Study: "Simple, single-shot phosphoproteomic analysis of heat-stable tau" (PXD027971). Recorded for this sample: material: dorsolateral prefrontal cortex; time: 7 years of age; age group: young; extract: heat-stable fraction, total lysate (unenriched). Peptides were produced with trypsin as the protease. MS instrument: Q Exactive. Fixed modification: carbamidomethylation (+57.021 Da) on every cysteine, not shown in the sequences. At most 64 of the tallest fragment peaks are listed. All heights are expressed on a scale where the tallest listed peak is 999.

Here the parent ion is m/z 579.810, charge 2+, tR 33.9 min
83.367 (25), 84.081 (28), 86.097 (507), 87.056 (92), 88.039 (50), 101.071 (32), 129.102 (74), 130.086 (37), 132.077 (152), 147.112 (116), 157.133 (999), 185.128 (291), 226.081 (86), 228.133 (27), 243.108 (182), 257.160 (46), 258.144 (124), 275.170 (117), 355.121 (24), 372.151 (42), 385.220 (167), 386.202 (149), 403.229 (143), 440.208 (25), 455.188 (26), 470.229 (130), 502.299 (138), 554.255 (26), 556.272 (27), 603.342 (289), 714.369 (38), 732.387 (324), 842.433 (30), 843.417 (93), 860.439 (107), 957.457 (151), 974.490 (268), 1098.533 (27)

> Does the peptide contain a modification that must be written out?
Nope.

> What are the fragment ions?
imm. K-NH3 84.08
imm. L/I 86.10
imm. N 87.06
imm. Q 101.07
y1-H2O 129.10
y1-NH3 130.09
y1 147.11
a2 157.13
b2 185.13
internal IN 228.13
internal NQ 243.11
y2-H2O 257.16
y2-NH3 258.14
y2 275.17
internal NQE 372.15
y3-H2O 385.22
y3-NH3 386.20
y3 403.23
y4 502.30
b5 556.27
y5 603.34
y6-H2O 714.37
y6 732.39
y7-H2O 842.43
y7-NH3 843.42
y7 860.44
y8-NH3 957.46
y8 974.49

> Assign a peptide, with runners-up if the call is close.
AINQETVQQK, 99%

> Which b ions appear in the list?
b2 and b5.